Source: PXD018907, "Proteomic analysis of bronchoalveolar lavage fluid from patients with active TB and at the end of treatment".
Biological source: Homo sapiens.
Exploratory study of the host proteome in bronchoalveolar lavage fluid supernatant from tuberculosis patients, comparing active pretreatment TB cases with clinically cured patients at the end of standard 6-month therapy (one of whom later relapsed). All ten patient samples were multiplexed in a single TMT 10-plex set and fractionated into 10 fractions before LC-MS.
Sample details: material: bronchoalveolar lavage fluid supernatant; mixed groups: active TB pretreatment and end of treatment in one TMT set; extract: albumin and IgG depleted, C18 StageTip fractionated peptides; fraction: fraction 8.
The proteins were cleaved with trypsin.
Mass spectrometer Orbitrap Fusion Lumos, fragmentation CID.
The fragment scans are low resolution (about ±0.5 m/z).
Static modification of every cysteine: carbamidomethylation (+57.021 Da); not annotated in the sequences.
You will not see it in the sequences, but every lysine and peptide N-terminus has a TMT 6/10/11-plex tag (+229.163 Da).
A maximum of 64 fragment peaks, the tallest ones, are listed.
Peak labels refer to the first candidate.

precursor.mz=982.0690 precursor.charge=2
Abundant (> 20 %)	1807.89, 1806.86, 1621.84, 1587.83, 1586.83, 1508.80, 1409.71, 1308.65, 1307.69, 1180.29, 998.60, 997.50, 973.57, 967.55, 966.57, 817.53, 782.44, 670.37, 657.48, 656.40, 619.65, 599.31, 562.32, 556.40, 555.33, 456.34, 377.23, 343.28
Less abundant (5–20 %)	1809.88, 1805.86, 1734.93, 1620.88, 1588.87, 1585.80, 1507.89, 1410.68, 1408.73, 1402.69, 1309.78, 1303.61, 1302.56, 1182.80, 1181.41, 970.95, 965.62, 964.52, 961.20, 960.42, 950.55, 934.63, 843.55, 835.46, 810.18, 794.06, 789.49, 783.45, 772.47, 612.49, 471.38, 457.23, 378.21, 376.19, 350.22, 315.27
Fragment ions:
mz,ion
315.27,a1
343.28,b1
376.19,y1
456.34,b2
457.23,b2 13C
555.33,b3
562.32,y2
656.40,b4
657.48,b4 13C
782.44,y4
783.45,y4 13C
966.57,y6
997.50,b7
1307.69,y9
1408.73,y10
1507.89,y11
1587.83,b12
1588.87,b12 13C
1620.88,y12
Call: IIVTPEDALYGWK [firm]
Elemental formula: C88[13C]8H149N17[15N]2O24; Error: +0.1 ppm; Intensity explained: 33%; Backbone bonds with an ion: 8 of 12; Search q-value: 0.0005; Protein: Pantetheine hydrolase VNN2 (VNN2, O95498); Organism: Homo sapiens; Residues the ladder does not order: P5-D7, A8-L9, Y10-G11